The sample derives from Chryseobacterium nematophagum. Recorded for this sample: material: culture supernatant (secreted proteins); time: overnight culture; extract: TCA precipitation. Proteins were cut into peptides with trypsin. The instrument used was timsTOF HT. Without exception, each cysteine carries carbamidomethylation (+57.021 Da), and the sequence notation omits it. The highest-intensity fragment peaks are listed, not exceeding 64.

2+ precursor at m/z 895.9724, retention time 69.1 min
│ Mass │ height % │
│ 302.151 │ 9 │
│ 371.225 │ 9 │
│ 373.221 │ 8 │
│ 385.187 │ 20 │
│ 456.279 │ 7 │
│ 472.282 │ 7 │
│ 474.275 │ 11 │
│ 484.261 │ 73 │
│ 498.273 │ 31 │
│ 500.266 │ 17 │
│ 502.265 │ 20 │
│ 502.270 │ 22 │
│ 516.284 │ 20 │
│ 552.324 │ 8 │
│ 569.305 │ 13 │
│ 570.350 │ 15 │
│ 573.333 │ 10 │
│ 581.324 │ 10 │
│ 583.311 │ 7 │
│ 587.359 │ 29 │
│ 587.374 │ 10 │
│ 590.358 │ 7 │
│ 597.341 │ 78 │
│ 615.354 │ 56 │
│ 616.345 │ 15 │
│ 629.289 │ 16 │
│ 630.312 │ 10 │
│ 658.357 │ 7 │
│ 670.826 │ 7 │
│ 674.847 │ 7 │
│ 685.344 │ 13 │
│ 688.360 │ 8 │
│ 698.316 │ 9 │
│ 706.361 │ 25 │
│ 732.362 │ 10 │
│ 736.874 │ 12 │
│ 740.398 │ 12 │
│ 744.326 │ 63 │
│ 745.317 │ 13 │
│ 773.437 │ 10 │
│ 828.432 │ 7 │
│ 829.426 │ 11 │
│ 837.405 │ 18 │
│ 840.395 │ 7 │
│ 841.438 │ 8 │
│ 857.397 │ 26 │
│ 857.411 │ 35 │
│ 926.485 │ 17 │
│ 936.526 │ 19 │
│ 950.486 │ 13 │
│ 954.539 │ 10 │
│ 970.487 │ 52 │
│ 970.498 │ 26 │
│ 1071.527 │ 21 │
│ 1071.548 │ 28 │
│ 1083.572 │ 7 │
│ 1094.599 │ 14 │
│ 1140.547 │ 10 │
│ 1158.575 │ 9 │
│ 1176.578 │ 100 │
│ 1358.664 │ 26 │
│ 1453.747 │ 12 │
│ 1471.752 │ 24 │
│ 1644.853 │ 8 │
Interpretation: VMGITIPEIMTGDILTS
Posterior probability: 90%
Modified residues: none | Monoisotopic mass: 1789.9206 Da | Mass error: +5.4 ppm | Bonds covered: 7 of 16 | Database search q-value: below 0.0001 | Neutral mass: 1789.930 Da
Assigned peaks:
m/z 706.361: y7
m/z 837.405: y8
m/z 950.486: y9
m/z 1176.578: y11
m/z 502.270: b5
m/z 615.354: b6
m/z 841.438: b8
m/z 954.539: b9
m/z 1358.664: b13
m/z 1471.752: b14
m/z 688.360: y7-H2O
m/z 1158.575: y11-H2O
m/z 484.261: b5-H2O
m/z 597.341: b6-H2O
m/z 936.526: b9-H2O
m/z 1453.747: b14-H2O
m/z 474.275: a5
m/z 587.359: a6
m/z 302.151: int. MGI